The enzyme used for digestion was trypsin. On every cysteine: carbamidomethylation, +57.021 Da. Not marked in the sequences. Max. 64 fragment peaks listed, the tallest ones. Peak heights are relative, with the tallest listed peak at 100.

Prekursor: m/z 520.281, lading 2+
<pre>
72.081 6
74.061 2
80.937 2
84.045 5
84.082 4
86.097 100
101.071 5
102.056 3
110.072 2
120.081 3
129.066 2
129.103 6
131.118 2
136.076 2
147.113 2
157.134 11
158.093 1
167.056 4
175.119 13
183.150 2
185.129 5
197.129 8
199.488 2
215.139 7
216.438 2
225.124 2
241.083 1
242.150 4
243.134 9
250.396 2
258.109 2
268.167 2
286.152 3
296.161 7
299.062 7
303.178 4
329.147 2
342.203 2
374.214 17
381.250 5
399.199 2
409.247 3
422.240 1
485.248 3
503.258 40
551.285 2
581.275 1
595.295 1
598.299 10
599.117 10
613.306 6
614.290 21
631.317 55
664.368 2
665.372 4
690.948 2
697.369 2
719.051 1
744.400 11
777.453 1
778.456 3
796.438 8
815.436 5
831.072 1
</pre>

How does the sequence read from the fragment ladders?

Charge 2+ and m/z 520.281 put the neutral mass of the precursor at 1038.547 Da.

y series | from C-terminus | start H2O + H+ (19.018):
y1 175.119: +156.101 = R
y2 303.178: +128.059 = Q
y3 374.214: +71.036 = A
y4 503.258: +129.044 = E
y5 631.317: +128.059 = Q
y6 744.400: +113.083 = L/I
y7 815.436: +71.036 = A
From the final y ion to the whole peptide (MH+): 224.12 = a stretch of undetermined residues

Starting from a proton (1.007), the b series reads from the N-terminus:
b ion 225.124: +224.117 = a stretch of undetermined residues
b ion 296.161: +71.037 = A
b ion 409.247: +113.086 = L/I

Combined: (224.117 Da)ALQEAQR. These steps give only the mass of each gap. Each L may be isoleucine.

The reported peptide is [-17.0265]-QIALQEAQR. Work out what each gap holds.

[-17.0265]-QI accounts for the 224.117 gap (calc. 224.116).
Total: 1038.546 Da calculated, 1038.547 Da from the precursor.

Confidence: 99%
Explained peaks:
ion	m/z
y1	175.12
y2	303.18
y3	374.21
y4	503.26
y5	631.32
y6	744.40
y7	815.44
b2	225.12
b3	296.16
b4	409.25
y1-NH3	158.09
y2-NH3	286.15
y4-H2O	485.25
y5-H2O	613.31
y5-NH3	614.29
a1	84.05
a2	197.13
a3	268.17
a4	381.25
int IA-CO	157.13
int IA	185.13
int LQ	242.15
int QE	258.11
int QEA	329.15
imm L/I	86.10
imm Q	101.07
imm E	102.06